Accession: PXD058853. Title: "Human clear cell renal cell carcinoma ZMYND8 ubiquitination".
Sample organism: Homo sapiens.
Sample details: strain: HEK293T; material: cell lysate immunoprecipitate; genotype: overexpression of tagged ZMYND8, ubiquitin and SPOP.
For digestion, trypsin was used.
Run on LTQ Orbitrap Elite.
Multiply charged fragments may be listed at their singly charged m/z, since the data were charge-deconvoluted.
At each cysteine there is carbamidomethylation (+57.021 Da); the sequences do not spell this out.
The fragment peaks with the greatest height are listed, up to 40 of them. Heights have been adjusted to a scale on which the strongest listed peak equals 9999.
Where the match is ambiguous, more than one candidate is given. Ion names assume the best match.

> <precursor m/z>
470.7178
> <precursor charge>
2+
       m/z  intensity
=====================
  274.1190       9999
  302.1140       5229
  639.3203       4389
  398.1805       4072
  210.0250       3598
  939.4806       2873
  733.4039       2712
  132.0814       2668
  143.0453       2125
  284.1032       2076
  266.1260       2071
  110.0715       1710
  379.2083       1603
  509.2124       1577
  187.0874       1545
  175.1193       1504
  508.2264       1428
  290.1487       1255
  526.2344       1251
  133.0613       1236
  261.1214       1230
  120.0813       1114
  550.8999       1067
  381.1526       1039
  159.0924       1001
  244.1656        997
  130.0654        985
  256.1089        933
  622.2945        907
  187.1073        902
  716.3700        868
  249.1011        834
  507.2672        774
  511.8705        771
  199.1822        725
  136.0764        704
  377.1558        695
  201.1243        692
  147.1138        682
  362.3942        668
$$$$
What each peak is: 133.06: y1+, 261.12: y2+, 398.18: y3+, 526.23: y4+, 639.32: y5+, 302.11: b2+, 381.15: y3-NH3+, 508.23: y4-H2O+, 509.21: y4-NH3+, 622.29: y5-NH3+, 284.10: b2-H2O+, 274.12: a2+, 266.13: internal-QH, 379.21: internal-IQH, 507.27: internal-IQHQ, 110.07: imm. H, 159.09: imm. W
Possible identities:
- DWIQHQN | near certain
Modifications: none; Chemical formula: C41H57N13O13; Mass error: +1.2 ppm; Explained intensity: 57%; From protein: Zinc finger protein 638 (ZNF638, Q14966); Protein positions: 440-446; Order not shown by the fragments: D1-W2